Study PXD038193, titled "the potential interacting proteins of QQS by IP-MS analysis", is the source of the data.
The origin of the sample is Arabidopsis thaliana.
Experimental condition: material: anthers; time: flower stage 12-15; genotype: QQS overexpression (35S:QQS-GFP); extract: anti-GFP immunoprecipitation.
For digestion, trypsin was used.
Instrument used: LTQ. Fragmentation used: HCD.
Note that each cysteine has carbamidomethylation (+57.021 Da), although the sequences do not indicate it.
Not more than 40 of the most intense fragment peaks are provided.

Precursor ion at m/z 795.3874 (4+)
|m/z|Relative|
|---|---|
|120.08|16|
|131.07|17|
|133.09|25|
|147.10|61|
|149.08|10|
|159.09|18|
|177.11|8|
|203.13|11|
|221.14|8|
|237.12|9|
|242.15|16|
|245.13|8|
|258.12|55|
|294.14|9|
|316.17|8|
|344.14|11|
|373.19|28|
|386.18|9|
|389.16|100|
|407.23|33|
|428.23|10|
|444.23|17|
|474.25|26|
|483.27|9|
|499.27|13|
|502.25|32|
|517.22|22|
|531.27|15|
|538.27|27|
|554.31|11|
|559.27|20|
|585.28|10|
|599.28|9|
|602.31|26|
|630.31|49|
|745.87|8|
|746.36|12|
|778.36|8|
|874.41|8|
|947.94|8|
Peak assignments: 745.87 is y13^2, 947.94 is y17^2, 599.28 is b5, 746.36 is b6 +F, 874.41 is b7 +Q, 120.08 is imm. F
Peptide: CPEVLFQPSLIGM[+15.9949]EAPGIHETTYNSIMK
Posterior probability: 0.35
Competing matches: CPEVLFQPSLIGMEAPGIHETTYNSIM[+15.9949]K (prob. 0.25)
These differ only in where the modification sits.
Neutral mass: 3177.520 Da